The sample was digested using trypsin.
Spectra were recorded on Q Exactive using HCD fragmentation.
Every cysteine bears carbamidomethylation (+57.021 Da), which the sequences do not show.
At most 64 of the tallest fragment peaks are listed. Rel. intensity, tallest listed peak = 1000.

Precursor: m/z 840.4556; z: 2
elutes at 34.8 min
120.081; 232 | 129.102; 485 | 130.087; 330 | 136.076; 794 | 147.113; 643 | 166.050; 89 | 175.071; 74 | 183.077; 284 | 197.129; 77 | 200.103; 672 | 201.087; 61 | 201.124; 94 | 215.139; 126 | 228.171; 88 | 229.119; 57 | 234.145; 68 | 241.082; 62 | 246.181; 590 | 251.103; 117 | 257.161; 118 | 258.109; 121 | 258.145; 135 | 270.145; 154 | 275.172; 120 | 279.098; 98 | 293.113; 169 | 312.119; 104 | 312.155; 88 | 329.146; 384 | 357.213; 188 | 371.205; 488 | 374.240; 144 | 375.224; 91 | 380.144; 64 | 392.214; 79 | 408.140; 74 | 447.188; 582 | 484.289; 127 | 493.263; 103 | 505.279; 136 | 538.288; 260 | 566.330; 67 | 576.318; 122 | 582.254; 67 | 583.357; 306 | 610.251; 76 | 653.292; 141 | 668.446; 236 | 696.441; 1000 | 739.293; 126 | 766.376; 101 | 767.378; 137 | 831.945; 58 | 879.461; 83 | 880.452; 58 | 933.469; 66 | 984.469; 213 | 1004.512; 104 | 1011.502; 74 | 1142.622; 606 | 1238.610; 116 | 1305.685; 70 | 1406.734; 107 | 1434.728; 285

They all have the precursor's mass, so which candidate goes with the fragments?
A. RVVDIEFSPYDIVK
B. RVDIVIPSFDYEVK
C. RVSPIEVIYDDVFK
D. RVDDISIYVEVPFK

B, sequence RVDIVIPSFDYEVK.

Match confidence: 99%
Annotated peaks: [(120.081, "immonium F"), (129.102, "y1-H2O"), (130.087, "y1-NH3"), (136.076, "immonium Y"), (147.113, "y1"), (201.124, "internal DI-CO"), (228.171, "y2-H2O"), (229.119, "internal DI"), (246.181, "y2"), (251.103, "internal DY-CO"), (279.098, "internal DY"), (293.113, "internal YE"), (357.213, "y3-H2O"), (371.205, "b3"), (375.224, "y3"), (408.140, "internal DYE"), (447.188, "internal PSFD"), (484.289, "b4"), (538.288, "y4"), (566.330, "b5-NH3"), (583.357, "b5"), (610.251, "internal PSFDY"), (668.446, "a6"), (696.441, "b6"), (739.293, "internal PSFDYE"), (831.945, "prec-NH3^2"), (984.469, "y8"), (1142.622, "b10"), (1305.685, "b11"), (1406.734, "a12"), (1434.728, "b12")]
Probably co-isolated: AQELSFAEEVAMVQK (2+, m/z 840.42): b2 200.103, y2 275.172, b3 329.146, y3 374.240, y4 505.279, y5 576.318, y8 933.469, y9 1004.512, y11 1238.610